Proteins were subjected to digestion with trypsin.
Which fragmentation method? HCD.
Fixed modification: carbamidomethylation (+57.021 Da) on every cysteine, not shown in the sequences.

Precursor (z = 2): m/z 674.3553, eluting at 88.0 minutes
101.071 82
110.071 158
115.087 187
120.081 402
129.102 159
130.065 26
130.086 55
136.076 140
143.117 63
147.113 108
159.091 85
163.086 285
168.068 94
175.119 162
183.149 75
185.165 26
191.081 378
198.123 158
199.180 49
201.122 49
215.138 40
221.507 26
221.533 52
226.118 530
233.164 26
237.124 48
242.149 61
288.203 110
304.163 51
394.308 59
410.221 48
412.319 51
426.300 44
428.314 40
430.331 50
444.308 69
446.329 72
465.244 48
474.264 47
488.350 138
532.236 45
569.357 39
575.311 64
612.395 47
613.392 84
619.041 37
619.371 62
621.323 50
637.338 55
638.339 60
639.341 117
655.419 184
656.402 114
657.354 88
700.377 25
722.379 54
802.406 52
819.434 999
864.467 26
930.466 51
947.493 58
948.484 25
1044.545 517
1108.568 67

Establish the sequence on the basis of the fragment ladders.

The precursor sits at m/z 674.3553 with charge 2+, so the neutral mass is 1346.696 Da.

y ions, from the C-terminus, starting at water plus a proton (19.018):
y1 175.119: +156.101 = R
y2 288.203: +113.084 = L/I
y ion 474.264: +186.061 = tentatively W, or A + D, or E + G, order unknown
y ion 575.311: +101.047 = T
y ion 722.379: +147.068 = F
y ion 819.434: +97.055 = P
y ion 947.493: +128.059 = Q
y ion 1044.545: +97.052 = P
What remains between the final y ion and the whole peptide (MH+)? 303.16 = tentatively F + R, order unknown

The b series is read from the N-terminus and starts from a proton (1.007):
b1 191.081: +190.074 = F with the terminal +43.01
b2 304.163: +113.082 = L/I

The steps fix [+43.0058]-FLPQPFT[186.061]LR, where a mass stands for residues that they leave open. Leu and Ile weigh the same, so both are written L.

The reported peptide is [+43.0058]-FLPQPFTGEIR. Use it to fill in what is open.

- GE: calculated 186.064, observed 186.061
Calculated mass 1346.698 Da; observed 1346.696 Da.

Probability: 99%
Peak assignments: [(101.07, "imm(Q)"), (120.08, "imm(F)"), (163.09, "a1"), (175.12, "y1"), (191.08, "b1"), (198.12, "internal PQ-CO"), (226.12, "internal PQ"), (288.20, "y2"), (304.16, "b2"), (410.22, "y7 2+"), (465.24, "y8-H2O 2+"), (474.26, "y4"), (532.24, "internal PFTGE"), (575.31, "y5"), (722.38, "y6"), (802.41, "y7-NH3"), (819.43, "y7"), (930.47, "y8-NH3"), (947.49, "y8"), (1044.55, "y9")]